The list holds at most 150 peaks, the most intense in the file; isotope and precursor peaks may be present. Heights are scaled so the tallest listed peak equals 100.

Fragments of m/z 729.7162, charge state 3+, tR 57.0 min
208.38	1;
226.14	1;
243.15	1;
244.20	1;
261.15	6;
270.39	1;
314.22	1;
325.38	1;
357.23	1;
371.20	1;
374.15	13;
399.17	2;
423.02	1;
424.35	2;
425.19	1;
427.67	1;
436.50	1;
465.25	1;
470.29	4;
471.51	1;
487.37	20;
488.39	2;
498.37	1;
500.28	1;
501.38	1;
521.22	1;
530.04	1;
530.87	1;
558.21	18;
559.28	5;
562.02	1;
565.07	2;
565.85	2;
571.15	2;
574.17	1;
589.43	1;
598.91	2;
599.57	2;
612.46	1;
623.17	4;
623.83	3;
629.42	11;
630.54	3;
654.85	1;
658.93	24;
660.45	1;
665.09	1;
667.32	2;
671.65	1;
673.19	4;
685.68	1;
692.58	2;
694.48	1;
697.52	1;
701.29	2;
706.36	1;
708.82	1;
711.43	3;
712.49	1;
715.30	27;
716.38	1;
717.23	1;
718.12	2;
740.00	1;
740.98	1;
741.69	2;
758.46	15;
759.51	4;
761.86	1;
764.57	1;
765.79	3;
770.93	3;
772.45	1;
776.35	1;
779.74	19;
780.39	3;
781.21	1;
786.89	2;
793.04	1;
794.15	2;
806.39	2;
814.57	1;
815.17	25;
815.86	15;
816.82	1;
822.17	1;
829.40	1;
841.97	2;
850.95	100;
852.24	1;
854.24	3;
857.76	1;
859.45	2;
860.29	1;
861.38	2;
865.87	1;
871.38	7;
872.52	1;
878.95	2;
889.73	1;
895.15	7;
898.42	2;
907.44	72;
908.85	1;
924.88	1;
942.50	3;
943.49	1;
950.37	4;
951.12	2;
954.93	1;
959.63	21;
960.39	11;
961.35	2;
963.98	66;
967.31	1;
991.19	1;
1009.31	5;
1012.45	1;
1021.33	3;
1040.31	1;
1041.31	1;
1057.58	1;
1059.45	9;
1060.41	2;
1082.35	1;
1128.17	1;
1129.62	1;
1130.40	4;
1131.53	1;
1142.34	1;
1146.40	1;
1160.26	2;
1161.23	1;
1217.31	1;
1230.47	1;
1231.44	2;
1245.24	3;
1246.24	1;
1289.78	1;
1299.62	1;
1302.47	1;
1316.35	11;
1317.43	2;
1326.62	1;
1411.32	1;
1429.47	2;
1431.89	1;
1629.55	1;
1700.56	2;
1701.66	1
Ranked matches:
1) GLVEADM[Oxidation]EVVADAIEAALINK (prob. 0.99)
Chemical formula: C94H159N23O34S; Calculated monoisotopic mass: 2186.1141 Da; Precursor mass error: +5.8 ppm; Cleavages seen: 13 of 20; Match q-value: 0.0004; Measured neutral mass: 2186.127 Da; Residues the ladder does not order: G1-L2, A5-V10, N20-K21
Fragment assignments: 261.15 [y2]; 374.15 [y3]; 487.37 [y4]; 558.21 [y5]; 629.42 [y6]; 758.46 [y7]; 871.38 [y8]; 942.50 [y9]; 895.15 [y17²⁺]; 959.63 [y18²⁺]; 1009.31 [y19²⁺]; 1059.45 [b10]; 1130.40 [b11]; 565.85 [b11²⁺]; 623.17 [b12²⁺]; 1316.35 [b13]; 658.93 [b13²⁺]; 715.30 [b14²⁺]; 779.74 [b15²⁺]; 815.17 [b16²⁺]; 850.95 [b17²⁺]; 907.44 [b18²⁺]; 963.98 [b19²⁺]; 950.37 [y18-H2O²⁺]; 770.93 [b15-H2O²⁺]; 806.39 [b16-H2O²⁺]; 488.39 [y4 13C]; 559.28 [y5 13C]; 630.54 [y6 13C]; 759.51 [y7 13C]; 872.52 [y8 13C]; 943.49 [y9 13C]; 1060.41 [b10 13C]; 1131.53 [b11 13C]; 1317.43 [b13 13C]

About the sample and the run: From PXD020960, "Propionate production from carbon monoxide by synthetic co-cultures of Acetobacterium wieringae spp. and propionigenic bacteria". Organisms in this study: Acetobacterium wieringae and Anaerotignum neopropionicum DSM 3847. The study asks how a synthetic co-culture of the carboxydotrophic acetogen Acetobacterium wieringae strain JM and the propionigenic Anaerotignum neopropionicum converts carbon monoxide into propionate. Co-cultures grown on CO with acetate were sampled for proteomics at the acetogenic phase (day 4) and at later propionigenic phases (days 11 and 15); gel lanes were cut into slices and measured separately. Experimental condition: strain: Acetobacterium wieringae strain JM + Anaerotignum neopropionicum DSM 3847; material: cell pellet; treatment: carbon monoxide with 20 mM acetate; medium: basal medium with 1 mM formate, 0.1 g/L yeast extract, 20 mM acetate, CO/N2/CO2 (50:30:20) headspace; time: day 4; extract: SDS lysate, in-gel trypsin digest; fraction: gel slice 2. Digestion: trypsin. The spectra come from LTQ Orbitrap, and fragmentation was by CID. Fragments were measured at unit resolution, so match them within 0.5 m/z.